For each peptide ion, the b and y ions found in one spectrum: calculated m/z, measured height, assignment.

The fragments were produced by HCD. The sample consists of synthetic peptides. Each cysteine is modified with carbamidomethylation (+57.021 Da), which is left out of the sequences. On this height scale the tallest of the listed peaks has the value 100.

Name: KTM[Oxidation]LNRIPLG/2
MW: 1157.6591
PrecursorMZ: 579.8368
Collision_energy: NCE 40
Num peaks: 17
189.123 22 y2
230.150 16 b2
286.176 100 y3
377.185 5 b3
380.710 49 b6++
399.260 8 y4
437.252 5 b7++
485.779 8 b8++
490.269 3 b4
555.361 19 y5
604.312 3 b5
669.404 59 y6
760.413 22 b6
782.488 92 y7
873.497 11 b7
929.524 30 y8
1030.571 35 y9

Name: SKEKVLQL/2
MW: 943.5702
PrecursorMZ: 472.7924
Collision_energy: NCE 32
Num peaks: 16
132.102 56 y1
216.134 67 b2
260.160 37 y2
286.674 2 b5++
343.216 20 b6++
345.177 33 b3
373.245 15 y3
407.245 25 b7++
429.276 22 y7++
472.313 8 y4
572.340 41 b5
600.408 25 y5
685.424 65 b6
729.451 100 y6
813.483 33 b7
857.545 3 y7

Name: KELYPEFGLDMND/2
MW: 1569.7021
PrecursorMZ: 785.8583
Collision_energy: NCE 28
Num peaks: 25
134.045 2 y1
248.088 43 y2
258.145 16 b2
371.229 15 b3
379.128 13 y3
482.742 2 b8++
494.155 6 y4
534.292 100 b4
539.284 3 b9++
596.798 8 b10++
607.239 2 y5
631.345 4 b5
662.318 2 b11++
664.261 6 y6
719.340 1 b12++
760.388 18 b6
811.329 11 y7
907.456 21 b7
940.372 2 y8
964.477 12 b8
1037.424 55 y9
1077.562 24 b9
1192.589 35 b10
1200.488 6 y10
1323.629 17 b11

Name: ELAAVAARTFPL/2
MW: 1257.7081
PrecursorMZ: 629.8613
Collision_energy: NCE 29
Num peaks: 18
229.155 100 y2
243.134 31 b2
314.171 28 b3
376.223 4 y3
385.208 21 b4
437.761 2 y8++
442.253 2 b9++
484.277 6 b5
555.314 2 b6
633.372 7 y5
704.409 27 y6
775.446 91 y7
782.452 4 b8
874.515 49 y8
883.500 7 b9
945.552 33 y9
1016.589 40 y10
1030.568 42 b10

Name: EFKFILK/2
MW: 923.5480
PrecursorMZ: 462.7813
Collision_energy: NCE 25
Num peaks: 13
147.113 100 y1
260.197 43 y2
277.118 6 b2
324.726 17 y5++
373.281 23 y3
398.260 47 y6++
405.213 3 b3
520.349 58 y4
552.282 7 b4
648.444 45 y5
665.366 13 b5
778.450 19 b6
795.513 4 y6

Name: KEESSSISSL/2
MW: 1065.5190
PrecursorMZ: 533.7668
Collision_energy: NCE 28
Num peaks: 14
132.102 55 y1
219.134 100 y2
258.145 3 b2
306.166 34 y3
381.187 5 b7++
387.187 7 b3
424.703 11 b8++
474.219 5 b4
506.282 4 y5
561.251 11 b5
648.284 57 b6
761.368 96 b7
848.400 66 b8
935.432 31 b9

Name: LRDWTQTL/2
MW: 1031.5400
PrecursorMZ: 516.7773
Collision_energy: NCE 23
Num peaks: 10
132.102 23 y1
233.150 65 y2
361.208 6 y3
400.706 13 b6++
451.230 34 b7++
571.299 10 b4
672.346 27 b5
800.405 100 b6
901.453 35 b7
919.463 5 y7

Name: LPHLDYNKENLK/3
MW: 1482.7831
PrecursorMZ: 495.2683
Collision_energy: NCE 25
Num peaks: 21
147.113 6 y1
211.144 15 b2
316.192 2 y5++
348.203 6 b3
373.214 4 y6++
374.240 4 y3
454.745 40 y7++
503.282 12 y4
512.259 6 y8++
568.801 23 y9++
576.314 10 b5
612.804 4 b10++
631.377 8 y5
637.330 100 y10++
669.346 2 b11++
685.857 77 y11++
739.377 2 b6
745.420 2 y6
853.420 2 b7
1023.511 4 y8
1136.595 4 y9

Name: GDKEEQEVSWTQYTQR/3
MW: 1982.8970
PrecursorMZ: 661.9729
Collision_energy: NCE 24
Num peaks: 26
175.119 11 y1
301.151 2 b3
303.178 11 y2
344.151 4 b6++
348.177 2 y5++
398.701 19 y6++
404.225 32 y3
408.672 17 b7++
430.193 2 b4
458.206 10 b8++
491.741 16 y7++
501.722 21 b9++
535.257 4 y8++
559.236 9 b5
567.289 77 y4
645.286 15 b11++
687.294 11 b6
695.347 86 y5
796.395 100 y6
816.337 47 b7
915.405 37 b8
982.474 30 y7
1002.437 36 b9
1069.506 68 y8
1168.575 4 y9
1188.517 14 b10

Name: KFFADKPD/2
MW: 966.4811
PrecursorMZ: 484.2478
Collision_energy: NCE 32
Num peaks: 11
231.098 100 y2
276.171 10 b2
359.193 16 y3
423.239 6 b3
474.219 12 y4
494.276 6 b4
545.257 20 y5
609.303 20 b5
692.325 54 y6
737.398 18 b6
839.393 28 y7